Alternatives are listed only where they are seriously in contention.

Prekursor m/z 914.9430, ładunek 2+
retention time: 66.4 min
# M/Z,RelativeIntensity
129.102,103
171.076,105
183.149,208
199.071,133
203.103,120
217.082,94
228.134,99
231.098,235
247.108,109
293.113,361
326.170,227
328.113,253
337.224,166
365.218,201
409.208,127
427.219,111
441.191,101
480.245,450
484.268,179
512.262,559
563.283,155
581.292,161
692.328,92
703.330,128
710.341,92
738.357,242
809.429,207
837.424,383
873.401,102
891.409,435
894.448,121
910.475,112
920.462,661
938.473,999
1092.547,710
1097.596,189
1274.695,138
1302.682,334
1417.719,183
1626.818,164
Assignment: VQFHPEVTPGPIDTEY (confident, 99%)
PTMs: none; Monoisotopic mass: 1827.8679 Da; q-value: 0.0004; From protein: Carbamoyl-phosphate synthase [ammonia], mitochondrial (CPS1, P31327); Taxon: Homo sapiens; Measured neutral mass: 1827.871 Da; Residues the ladder does not order: V1-Q2, F3-H4, P5-E6, P9-G10, P11-I12, T14-Y16
Annotation: 199.07 DT-H2O internal; 203.10 TE-CO internal; 217.08 DT internal; 228.13 b2; 231.10 TE internal; 293.11 y2-H2O; 326.17 PEV internal; 365.22 PGPI internal; 427.22 PEVT internal; 480.25 PGPID internal; 484.27 a4; 512.26 b4; 581.29 PEVTPG internal; 738.36 b6; 809.43 a7; 837.42 b7; 873.40 y8-H2O; 891.41 y8; 910.48 a8; 920.46 b8-H2O; 938.47 b8; 1092.55 b10; 1274.70 a12; 1302.68 b12; 1417.72 b13

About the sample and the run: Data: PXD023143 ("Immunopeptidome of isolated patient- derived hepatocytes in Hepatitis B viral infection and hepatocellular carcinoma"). Source species: Homo sapiens. Recorded for this sample: extract: HLA-I bound peptides (immunoprecipitation). No protease was used to prepare these peptides. How were the spectra acquired? On Orbitrap Fusion Lumos, using HCD.